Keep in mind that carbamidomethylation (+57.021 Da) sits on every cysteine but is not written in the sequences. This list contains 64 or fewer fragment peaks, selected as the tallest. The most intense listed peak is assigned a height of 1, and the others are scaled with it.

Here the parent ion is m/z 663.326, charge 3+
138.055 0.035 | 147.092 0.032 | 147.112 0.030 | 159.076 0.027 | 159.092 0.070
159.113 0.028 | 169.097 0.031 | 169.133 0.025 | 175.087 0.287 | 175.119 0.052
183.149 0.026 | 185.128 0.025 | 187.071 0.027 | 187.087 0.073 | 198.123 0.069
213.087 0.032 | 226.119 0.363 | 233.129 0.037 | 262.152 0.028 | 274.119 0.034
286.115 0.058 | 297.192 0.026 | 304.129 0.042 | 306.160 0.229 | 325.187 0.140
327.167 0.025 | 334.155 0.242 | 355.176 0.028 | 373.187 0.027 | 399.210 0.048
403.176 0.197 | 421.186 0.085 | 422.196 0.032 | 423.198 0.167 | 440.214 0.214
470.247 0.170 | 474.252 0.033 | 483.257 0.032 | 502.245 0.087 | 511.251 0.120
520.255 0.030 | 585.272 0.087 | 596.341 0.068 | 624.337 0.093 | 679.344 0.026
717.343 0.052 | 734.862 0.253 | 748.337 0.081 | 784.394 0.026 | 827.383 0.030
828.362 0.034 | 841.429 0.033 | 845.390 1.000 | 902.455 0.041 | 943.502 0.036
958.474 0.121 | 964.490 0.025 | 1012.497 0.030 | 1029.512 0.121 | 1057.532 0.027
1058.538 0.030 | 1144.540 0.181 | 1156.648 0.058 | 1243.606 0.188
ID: FWSVPQVDALPYDAHSR (0.99)
Modified residues: none
Elemental formula: C92H130N24O26
Calculated monoisotopic mass: 1986.9588 Da
Bonds covered: 14 of 16
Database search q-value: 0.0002
Residues the ladder does not order: F1-W2, P5-Q6
Peak annotations: {"y1": 175.119, "y2": 262.152, "y3": 399.210, "y4": 470.247, "y5": 585.272, "y6": 748.337, "y7": 845.390, "y7++": 423.198, "y8": 958.474, "y9": 1029.512, "y10": 1144.540, "y11": 1243.606, "y13++": 734.862, "y14++": 784.394, "b2": 334.155, "b3": 421.186, "b4": 520.255, "y7-H2O": 827.383, "y7-NH3": 828.362, "b3-H2O": 403.176, "b4-H2O": 502.245, "b9-H2O": 1012.497, "a2": 306.160, "int. DA-CO": 159.076, "int. AL": 185.128, "int. DA": 187.071, "int. PQ-CO": 198.123, "int. PQ": 226.119, "int. WS": 274.119, "int. VPQ": 325.187, "int. WSV-H2O": 355.176, "int. WSV": 373.187, "int. PQVD": 440.214, "int. PQVDA": 511.251, "int. PQVDAL": 624.337, "immonium W": 159.092}

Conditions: Source species: Methylocystis hydrogenophila. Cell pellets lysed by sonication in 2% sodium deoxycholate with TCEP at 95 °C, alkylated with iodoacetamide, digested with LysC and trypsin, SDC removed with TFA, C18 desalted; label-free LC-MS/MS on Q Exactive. The sample: strain: SC2; material: cells. Proteins were digested with trypsin. The spectra were recorded on Q Exactive.